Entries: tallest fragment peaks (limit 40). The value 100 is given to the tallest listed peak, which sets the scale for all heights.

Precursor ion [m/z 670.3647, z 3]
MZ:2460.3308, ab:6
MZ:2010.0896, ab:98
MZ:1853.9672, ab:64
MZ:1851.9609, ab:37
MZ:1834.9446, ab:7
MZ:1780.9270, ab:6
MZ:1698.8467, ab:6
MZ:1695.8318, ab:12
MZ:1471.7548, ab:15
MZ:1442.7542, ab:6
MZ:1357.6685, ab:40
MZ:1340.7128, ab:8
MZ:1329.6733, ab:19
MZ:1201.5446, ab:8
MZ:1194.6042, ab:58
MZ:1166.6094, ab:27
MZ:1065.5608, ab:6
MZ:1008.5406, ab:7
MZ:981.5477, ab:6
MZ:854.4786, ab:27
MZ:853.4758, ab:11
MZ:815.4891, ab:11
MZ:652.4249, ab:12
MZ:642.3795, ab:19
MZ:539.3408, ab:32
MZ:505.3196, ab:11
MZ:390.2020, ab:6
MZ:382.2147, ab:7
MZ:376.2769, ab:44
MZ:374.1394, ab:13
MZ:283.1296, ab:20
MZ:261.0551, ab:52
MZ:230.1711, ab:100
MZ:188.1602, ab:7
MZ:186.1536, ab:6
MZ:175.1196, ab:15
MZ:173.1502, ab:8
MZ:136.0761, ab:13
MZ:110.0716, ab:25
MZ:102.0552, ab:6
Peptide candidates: {"(+229.16)-C(+57.02)K(+229.16)TC(+57.02)GEYIYK(+229.16)": "99%"}
Molecular formula: C81[13C]12H148N17[15N]3O24S2
Theoretical neutral mass: 2008.0730 Da
Matched intensity: 43%
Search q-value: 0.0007
Taxon: Homo sapiens
Precursor neutral mass: 2008.072 Da
Fragment assignments: E immonium at 102.0552, Y immonium at 136.0761, tag ion at 230.1711, y1 at 376.2769, b1 at 390.2020, y2 at 539.3408, y3 at 652.4249, y4 at 815.4891, b4 at 1008.5406, b5 at 1065.5608, a6 at 1166.6094, b6 at 1194.6042, a7 at 1329.6733, b7 at 1357.6685

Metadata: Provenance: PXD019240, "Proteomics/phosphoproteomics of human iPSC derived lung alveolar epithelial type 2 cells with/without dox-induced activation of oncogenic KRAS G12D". Species sampled: Homo sapiens. Sample conditions: strain: iPSC line with NKX2-1 GFP and SFTPC tdTomato reporters; material: iPSC-derived alveolar epithelial type 2 cells; genotype: doxycycline-inducible KRAS G12D in AAVS1; extract: whole proteome; tmt mix: doxycycline vs vehicle. The sample was digested using trypsin. Instrument = Q Exactive HF-X. The peak lists were processed by MaxQuant, which moves fragments of known charge to their 1+ m/z.